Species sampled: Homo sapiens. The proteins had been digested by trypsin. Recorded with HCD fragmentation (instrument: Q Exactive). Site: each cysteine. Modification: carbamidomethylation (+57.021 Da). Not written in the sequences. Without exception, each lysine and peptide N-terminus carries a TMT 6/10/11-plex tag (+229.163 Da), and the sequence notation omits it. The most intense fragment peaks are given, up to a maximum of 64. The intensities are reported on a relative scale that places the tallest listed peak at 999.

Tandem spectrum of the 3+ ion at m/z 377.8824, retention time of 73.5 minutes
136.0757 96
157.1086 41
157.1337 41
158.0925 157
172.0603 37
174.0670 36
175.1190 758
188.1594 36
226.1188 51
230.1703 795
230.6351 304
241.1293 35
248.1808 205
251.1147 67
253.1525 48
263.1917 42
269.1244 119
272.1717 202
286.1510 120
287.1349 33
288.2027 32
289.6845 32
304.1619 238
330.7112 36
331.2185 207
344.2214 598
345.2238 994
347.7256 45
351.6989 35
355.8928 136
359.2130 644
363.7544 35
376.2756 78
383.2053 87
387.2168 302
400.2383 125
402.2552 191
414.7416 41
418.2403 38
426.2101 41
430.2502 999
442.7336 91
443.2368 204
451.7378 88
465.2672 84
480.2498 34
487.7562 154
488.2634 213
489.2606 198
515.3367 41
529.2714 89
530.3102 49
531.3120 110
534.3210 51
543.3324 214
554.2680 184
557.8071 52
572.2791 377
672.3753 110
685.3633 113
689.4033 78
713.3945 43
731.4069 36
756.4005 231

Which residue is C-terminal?
R, that is, arginine.

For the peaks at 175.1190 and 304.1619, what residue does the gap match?
The separation is 129.0429, consistent with glutamate (E) at residue mass 129.0426.

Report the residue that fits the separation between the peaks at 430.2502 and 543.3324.
Subtraction gives 113.0822, which matches the residue mass of leucine or isoleucine (L/I) (113.0841).

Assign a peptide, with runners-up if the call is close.
EALERER
Confidence: near certain, 99%

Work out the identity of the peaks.
157.11 -> y1-18 | 158.09 -> y1-17 | 175.12 -> y1 | 230.17 -> tag ion | 230.64 -> y3^2 | 286.15 -> y2-18 | 287.13 -> y2-17 | 304.16 -> y2 | 331.22 -> a1 | 351.70 -> y5^2 | 359.21 -> b1 | 387.22 -> y6^2 | 402.26 -> a2 | 414.74 -> b5^2 | 430.25 -> b2 | 443.24 -> y3-17 | 515.34 -> a3 | 543.33 -> b3 | 572.28 -> y4-17 | 672.38 -> b4 | 685.36 -> y5-17 | 756.40 -> y6-17

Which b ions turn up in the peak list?
b1, b2, b3, b4 and b5.

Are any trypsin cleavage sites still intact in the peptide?
The peptide has 1, after R5.